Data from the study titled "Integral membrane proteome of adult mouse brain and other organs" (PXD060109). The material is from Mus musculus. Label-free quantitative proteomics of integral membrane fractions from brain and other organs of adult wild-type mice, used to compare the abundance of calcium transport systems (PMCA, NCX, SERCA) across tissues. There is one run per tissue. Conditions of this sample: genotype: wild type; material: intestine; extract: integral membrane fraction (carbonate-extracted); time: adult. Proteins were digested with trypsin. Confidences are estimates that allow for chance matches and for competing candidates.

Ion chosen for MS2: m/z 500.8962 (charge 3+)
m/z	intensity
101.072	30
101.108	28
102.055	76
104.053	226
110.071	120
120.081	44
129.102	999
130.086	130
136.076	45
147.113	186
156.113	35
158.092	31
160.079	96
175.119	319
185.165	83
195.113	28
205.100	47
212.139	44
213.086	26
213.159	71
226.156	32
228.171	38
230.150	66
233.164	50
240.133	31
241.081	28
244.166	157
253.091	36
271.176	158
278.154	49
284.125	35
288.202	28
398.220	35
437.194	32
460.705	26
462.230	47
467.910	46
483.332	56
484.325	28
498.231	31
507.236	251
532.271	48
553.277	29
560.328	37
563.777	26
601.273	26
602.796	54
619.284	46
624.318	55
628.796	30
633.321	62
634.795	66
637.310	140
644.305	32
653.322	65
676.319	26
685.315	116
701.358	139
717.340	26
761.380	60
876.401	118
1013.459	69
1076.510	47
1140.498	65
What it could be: {"MTKEEEEAM[+15.9949]KMK": "high, 95%"}
Molecular formula: C60H105N15O23S3
Calculated monoisotopic mass: 1499.6670 Da
Share of listed intensity explained: 44%
Cleavages seen: 8 of 11
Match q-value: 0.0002
From protein: Sodium/glucose cotransporter 1 (Slc5a1, Q8C3K6)
Measured neutral mass: 1499.667 Da
Peak labels:
101.108,Imm-K
102.055,Imm-E
104.053,Imm-M
129.102,y1-H2O
130.086,y1-NH3
147.113,y1
195.113,y3-NH3(2+)
205.100,a2
278.154,y2
553.277,y4
601.273,b5-H2O
602.796,y10-CH4SO(2+)
619.284,b5
624.318,y5
634.795,y10(2+)
653.322,y11-CH4SO(2+)
676.319,y11-H2O(2+)
685.315,y11(2+)
1140.498,y9